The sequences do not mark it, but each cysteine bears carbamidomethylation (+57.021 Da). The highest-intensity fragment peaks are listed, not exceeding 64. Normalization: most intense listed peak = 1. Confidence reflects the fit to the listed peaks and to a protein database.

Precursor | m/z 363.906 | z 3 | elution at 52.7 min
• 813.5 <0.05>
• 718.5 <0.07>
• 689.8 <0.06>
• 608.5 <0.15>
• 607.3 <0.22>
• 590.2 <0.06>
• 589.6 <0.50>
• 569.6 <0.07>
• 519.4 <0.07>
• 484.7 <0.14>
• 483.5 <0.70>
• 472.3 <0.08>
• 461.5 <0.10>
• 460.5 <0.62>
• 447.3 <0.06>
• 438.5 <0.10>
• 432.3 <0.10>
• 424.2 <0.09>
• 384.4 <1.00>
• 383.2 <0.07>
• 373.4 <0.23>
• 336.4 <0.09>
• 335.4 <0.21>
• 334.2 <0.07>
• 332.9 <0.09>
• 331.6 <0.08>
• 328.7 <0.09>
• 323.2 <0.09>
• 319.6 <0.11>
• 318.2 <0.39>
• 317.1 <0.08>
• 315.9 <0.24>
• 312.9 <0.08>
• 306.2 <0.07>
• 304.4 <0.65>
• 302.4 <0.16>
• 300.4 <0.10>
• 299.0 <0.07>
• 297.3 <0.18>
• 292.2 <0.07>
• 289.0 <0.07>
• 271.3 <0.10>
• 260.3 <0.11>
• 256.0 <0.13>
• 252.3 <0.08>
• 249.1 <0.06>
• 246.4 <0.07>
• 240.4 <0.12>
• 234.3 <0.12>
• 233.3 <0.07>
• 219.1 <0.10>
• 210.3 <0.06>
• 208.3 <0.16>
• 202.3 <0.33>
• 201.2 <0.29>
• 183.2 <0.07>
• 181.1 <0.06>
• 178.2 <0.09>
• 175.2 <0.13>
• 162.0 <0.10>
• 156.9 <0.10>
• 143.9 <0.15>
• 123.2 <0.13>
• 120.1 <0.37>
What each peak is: 260.3 is y2, 373.4 is y3, 460.5 is y4, 304.4 is y5 2+, 384.4 is b4, 483.5 is b5, 315.9 is b6 2+, 183.2 is b2-NH3, 233.3 is b5-H2O 2+, 120.1 is immonium F, 461.5 is y4 M+1
Assignment: KAIAVFSILK
ID confidence: 0.99
Not ruled out: none
Mods: none | Elemental formula: C53H92N12O12 | Theoretical neutral mass: 1088.6958 Da | Cleavages seen: 5 of 9 | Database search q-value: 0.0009

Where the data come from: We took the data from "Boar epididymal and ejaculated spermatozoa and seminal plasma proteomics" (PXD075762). Organism of origin: Sus scrofa domesticus. Sample conditions: strain: Pietrain; material: epididymal spermatozoa; health: mature fertile; fraction: gel band 19; extract: SDS extraction, SDS-PAGE in-gel tryptic digest. Digest: trypsin. Instrument: LTQ Orbitrap Velos (fragmentation by CID). MS2 resolution: low (0.5 m/z tolerance).